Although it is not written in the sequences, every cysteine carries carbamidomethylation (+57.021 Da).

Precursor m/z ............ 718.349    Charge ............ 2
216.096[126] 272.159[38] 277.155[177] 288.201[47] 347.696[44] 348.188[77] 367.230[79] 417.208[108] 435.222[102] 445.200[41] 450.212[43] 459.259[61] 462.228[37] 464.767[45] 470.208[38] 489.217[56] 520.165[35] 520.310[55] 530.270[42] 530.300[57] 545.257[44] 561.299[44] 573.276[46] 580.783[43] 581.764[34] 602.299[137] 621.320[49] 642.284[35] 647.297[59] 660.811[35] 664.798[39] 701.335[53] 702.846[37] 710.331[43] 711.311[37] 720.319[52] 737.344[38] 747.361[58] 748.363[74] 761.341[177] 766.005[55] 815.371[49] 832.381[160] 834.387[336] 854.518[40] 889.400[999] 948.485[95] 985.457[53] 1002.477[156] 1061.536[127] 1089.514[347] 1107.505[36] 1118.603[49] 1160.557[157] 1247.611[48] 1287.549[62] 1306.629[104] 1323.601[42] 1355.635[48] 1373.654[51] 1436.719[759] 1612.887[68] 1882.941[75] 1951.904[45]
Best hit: TNLCLSADVSEAR, high
Modifications: only the fixed ones
Chemical formula: C57H98N18O23S
Calculated monoisotopic mass: 1434.6773 Da
Intensity explained: 20%
Protein's organism: Mus musculus
Measured neutral mass: 1434.683 Da
Peptide ends: one end was not made by the enzyme
Order not shown by the fragments: T1-N2, A7-D8, S10-R13
Fragment annotation:
- b2+, 216.096
- y4-NH3+, 445.200
- y4+, 462.228
- b4+, 489.217
- y10-H2O++, 545.257
- y5+, 561.299
- b5+, 602.299
- y7+, 747.361
- y8+, 834.387
- y10-H2O+, 1089.514
- y10+, 1107.505

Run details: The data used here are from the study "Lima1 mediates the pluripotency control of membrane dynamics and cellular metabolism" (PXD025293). Taxonomy: Mus musculus. Recorded for this sample: treatment: proximity-dependent biotinylation of Lima1 interactors; extract: anti-biotin antibody enrichment of biotinylated peptides. Digest: trypsin. Source instrument: timsTOF Pro. Fragment m/z values are singly charged equivalents where a charge could be assigned, and as recorded otherwise.